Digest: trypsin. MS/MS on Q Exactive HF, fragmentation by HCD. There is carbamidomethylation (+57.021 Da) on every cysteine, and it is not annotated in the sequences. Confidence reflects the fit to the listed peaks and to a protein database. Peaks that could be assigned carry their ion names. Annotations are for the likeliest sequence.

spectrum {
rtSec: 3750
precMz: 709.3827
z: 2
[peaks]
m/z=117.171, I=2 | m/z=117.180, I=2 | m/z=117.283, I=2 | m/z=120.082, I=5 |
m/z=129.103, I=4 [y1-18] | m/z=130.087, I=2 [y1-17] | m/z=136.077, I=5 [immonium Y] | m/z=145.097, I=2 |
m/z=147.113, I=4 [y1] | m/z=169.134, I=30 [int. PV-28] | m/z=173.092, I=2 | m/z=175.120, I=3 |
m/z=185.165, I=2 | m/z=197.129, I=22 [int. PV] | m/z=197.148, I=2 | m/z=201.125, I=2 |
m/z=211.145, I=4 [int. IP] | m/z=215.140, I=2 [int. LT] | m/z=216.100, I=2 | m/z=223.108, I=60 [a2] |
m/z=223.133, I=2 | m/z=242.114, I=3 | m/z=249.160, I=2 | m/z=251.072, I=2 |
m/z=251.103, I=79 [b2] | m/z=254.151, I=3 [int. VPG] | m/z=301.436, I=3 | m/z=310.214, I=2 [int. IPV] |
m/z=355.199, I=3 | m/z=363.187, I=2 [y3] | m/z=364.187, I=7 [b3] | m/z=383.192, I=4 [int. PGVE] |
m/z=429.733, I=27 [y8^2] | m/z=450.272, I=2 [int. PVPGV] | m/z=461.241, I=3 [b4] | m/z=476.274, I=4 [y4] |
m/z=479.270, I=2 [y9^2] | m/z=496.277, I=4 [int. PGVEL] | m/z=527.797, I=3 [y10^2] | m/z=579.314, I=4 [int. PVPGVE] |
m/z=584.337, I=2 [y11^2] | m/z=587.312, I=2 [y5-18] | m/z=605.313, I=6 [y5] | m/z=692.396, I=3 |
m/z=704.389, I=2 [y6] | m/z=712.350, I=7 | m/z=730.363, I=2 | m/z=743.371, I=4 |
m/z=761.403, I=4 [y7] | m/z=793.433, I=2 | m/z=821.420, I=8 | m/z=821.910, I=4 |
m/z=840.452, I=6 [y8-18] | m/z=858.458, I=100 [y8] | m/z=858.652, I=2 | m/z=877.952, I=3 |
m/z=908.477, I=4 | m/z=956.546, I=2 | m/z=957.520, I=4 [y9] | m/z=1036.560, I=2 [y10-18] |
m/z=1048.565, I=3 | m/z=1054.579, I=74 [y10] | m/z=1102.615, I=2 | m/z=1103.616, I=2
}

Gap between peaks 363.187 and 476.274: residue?
Difference 113.087, in line with leucine or isoleucine (L/I) (residue mass 113.084).

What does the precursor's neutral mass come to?
The expression (m/z − 1.00728) × 2 evaluates to 1416.751 Da.

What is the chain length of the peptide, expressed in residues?
13 residues in total.

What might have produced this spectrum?
SYIPVPGVELTDK
Posterior probability: 0.99

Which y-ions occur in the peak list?
y1, y3, y4, y5, y6, y7, y8, y9, y10 and y11.

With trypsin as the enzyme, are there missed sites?
Zero.

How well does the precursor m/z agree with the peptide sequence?
The calculated m/z comes out at 709.3823, for an error of +0.6 ppm.

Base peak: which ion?
m/z 858.458 is identified as y8, representing the last 8 residues (PGVELTDK), charge 1+.